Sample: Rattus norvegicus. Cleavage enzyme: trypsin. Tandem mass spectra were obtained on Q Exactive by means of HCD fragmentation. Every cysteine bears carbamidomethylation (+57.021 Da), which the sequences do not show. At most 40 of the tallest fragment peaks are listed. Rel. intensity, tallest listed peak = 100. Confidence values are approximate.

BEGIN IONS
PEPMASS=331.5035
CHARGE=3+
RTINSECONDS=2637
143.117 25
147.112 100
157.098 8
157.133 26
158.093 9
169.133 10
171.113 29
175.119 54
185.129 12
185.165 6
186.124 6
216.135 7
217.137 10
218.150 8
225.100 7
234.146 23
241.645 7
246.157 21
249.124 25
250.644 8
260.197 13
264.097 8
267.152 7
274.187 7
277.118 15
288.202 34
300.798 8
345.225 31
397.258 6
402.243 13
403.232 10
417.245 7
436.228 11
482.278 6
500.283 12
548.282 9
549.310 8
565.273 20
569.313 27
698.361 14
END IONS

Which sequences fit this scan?
FFESHVAR [99%]

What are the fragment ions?
- y1-NH3, 158.093
- y1, 175.119
- y4++, 241.645
- y2, 246.157
- a2, 267.152
- y3, 345.225
- y4, 482.278
- y5, 569.313
- y6, 698.361

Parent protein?
Stromal cell-derived factor 1 (Cxcl12, Q80YV8), residues 34 to 41.

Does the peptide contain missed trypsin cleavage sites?
None present.

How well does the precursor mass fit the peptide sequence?
Referenced to the computed m/z of 331.5031, the error is +1.1 ppm.

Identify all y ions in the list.
y1, y2, y3, y4, y5 and y6.